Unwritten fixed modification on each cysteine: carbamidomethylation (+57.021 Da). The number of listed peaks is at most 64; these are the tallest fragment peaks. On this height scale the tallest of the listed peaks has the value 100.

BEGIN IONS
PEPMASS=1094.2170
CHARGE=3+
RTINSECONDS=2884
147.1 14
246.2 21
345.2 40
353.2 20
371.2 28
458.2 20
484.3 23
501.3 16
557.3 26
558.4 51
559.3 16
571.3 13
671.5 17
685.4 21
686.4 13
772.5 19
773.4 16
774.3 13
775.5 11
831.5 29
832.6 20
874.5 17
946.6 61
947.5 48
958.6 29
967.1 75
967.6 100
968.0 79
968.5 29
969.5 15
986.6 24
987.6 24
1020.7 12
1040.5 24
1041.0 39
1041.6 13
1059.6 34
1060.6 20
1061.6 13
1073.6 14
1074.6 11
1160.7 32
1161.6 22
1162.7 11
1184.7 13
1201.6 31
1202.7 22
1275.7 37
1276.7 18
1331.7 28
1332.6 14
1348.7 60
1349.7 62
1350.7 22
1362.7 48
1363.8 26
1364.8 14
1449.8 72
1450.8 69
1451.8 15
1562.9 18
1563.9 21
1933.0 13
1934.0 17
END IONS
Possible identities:
- DKDVVQSTLSQFPGSELSSDTIDCLGGVVVK, 0.99
PTMs: only the fixed ones
Molecular formula: C140H230N36O52S
Calculated mass: 3279.6181 Da
Mass error: +3.4 ppm
Organism: Nitrosopumilus maritimus
Order not shown by the fragments: D1-V4, T8-L9, P13-E16, G27-V28
Assigned peaks: 147.1: y1; 246.2: y2; 345.2: y3; 458.2: b4; 501.3: y5; 557.3: b5; 558.4: y6; 559.3: y6 13C; 671.5: y7; 685.4: b6; 686.4: b6 13C; 772.5: b7; 831.5: y8; 946.6: y9; 958.6: a9 or y19-17^2+; 967.1: y19^2+; 986.6: b9; 1040.5: y20^2+; 1059.6: y10; 1060.6: y10 13C; 1073.6: b10; 1074.6: b10 13C; 1160.7: y11; 1161.6: y11 13C; 1184.7: b11-17; 1201.6: b11; 1202.7: b11 13C; 1275.7: y12; 1276.7: y12 13C; 1331.7: b12-17; 1332.6: b12-17 13C; 1348.7: b12; 1349.7: b12 13C; 1362.7: y13; 1363.8: y13 13C; 1449.8: y14; 1450.8: y14 13C; 1562.9: y15; 1563.9: y15 13C; 1933.0: y19; 1934.0: y19 13C

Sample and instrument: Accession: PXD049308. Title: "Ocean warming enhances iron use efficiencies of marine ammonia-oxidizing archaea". Sample from Nitrosopumilus maritimus SCM1. Experimental condition: strain: SCM1; material: whole cells; medium: trace metal clean medium with 1 mM ammonia. Proteolysis: trypsin. The peptides were measured on Orbitrap Fusion. Expect fragment mass errors of up to 0.5 m/z.